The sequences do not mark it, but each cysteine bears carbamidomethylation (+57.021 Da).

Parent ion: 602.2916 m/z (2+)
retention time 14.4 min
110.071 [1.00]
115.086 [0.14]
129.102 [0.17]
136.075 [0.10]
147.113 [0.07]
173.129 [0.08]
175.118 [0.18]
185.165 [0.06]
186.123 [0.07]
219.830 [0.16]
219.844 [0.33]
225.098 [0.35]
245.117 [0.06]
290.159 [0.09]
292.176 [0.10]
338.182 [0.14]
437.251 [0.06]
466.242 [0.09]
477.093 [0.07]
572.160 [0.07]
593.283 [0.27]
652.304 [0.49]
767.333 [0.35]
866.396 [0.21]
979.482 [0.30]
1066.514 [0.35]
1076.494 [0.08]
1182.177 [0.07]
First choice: HSLVDGQ(deam)YGAR
How sure: 0.95
Share of listed intensity explained: 71%
Cleavages seen: 7 of 10
Residues whose order the peaks leave open: G6-Q7, Y8-A10
Annotation:
ion	m/z
immonium H	110.071
immonium Y	136.075
y_1	175.118
b_2	225.098
b_3	338.182
b_4	437.251
y_4	466.242
parent-18^2	593.283
y_6	652.304
y_7	767.333
y_8	866.396
y_9	979.482
y_10	1066.514

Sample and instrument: Ancient human dental calculus specimens were analysed to compare how the demineralisation acid (EDTA or HCl) and the protein extraction method (ultrafiltration, acetone precipitation or SP3 magnetic beads) affect recovered proteome complexity and sequence coverage. Soluble and insoluble (GuHCl) protein fractions were processed separately or pooled, with extraction blanks run alongside. Sample details: organism: Homo sapiens; material: ancient dental calculus; protein fraction: insoluble (GuHCl). Digestion of the proteins employed trypsin.